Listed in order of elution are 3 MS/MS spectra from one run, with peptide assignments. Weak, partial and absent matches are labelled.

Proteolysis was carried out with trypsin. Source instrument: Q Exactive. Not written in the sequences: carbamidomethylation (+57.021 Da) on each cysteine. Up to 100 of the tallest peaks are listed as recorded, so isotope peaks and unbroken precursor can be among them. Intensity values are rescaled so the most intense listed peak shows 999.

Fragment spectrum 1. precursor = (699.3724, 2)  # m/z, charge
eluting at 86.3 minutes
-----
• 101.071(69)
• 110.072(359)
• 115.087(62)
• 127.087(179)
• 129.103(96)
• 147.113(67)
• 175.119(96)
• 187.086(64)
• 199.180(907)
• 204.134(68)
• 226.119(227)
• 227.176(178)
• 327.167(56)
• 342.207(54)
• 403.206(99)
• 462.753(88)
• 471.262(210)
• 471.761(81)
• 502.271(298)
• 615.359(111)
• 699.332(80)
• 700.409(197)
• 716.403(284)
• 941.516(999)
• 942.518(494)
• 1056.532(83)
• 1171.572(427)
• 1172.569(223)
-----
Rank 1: no confident match

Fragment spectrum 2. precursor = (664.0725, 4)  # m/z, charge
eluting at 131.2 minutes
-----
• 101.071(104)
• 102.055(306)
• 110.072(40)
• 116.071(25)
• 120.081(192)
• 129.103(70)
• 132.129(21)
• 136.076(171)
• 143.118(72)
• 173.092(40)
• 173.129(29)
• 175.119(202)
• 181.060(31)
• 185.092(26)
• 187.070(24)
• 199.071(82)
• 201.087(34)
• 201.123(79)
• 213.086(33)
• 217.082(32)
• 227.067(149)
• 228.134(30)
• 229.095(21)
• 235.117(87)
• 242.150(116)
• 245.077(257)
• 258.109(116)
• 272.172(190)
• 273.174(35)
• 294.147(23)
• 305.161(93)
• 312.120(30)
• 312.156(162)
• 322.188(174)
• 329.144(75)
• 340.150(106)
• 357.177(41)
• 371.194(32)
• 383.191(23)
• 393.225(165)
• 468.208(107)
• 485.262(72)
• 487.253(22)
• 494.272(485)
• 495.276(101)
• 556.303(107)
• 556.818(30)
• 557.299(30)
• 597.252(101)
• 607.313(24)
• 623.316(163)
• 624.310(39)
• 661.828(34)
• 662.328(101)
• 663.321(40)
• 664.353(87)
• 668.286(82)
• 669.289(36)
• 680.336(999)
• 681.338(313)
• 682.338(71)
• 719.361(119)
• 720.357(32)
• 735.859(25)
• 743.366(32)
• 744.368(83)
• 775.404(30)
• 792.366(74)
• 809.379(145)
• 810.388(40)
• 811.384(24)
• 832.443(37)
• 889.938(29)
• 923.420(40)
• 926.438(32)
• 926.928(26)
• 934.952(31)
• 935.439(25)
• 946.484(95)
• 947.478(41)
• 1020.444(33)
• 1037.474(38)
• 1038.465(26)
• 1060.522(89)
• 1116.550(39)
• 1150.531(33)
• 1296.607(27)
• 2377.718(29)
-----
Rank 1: unidentified

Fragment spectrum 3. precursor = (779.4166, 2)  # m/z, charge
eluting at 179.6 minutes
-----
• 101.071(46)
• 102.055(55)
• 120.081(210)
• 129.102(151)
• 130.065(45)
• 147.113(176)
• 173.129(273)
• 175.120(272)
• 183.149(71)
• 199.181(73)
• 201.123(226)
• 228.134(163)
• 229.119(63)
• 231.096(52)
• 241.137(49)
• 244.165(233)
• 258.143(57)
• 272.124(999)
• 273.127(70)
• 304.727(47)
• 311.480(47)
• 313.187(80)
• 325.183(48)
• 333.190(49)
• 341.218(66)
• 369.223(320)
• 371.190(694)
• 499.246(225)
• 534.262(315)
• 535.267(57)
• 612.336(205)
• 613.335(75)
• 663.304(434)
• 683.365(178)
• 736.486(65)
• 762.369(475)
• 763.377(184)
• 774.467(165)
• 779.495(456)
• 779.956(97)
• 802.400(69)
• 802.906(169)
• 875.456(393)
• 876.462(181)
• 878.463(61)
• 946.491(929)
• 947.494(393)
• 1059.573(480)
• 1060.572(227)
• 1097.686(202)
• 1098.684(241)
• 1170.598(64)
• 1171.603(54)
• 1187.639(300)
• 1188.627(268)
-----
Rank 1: [Carbamyl]-DLVQIALVESNSAR - 85% or something else - 15%
Precursor error: +1.8 ppm
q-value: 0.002
Peak annotations: 101.071 imm. Q, 102.055 imm. E, 175.120 y1, 201.123 internal VE-CO, 228.134 internal VQ, 229.119 internal VE, 272.124 b2, 273.127 b2 13C, 313.187 internal QIA, 333.190 y3, 341.218 internal LVQ, 371.190 b3, 499.246 b4, 534.262 y5, 535.267 y5 13C, 612.336 b5, 613.335 b5 13C, 663.304 y6, 683.365 b6, 762.369 y7, 763.377 y7 13C, 875.456 y8, 876.462 y8 13C, 946.491 y9, 947.494 y9 13C, 1059.573 y10, 1060.572 y10 13C, 1170.598 y11-NH3, 1171.603 y11-NH3 13C, 1187.639 y11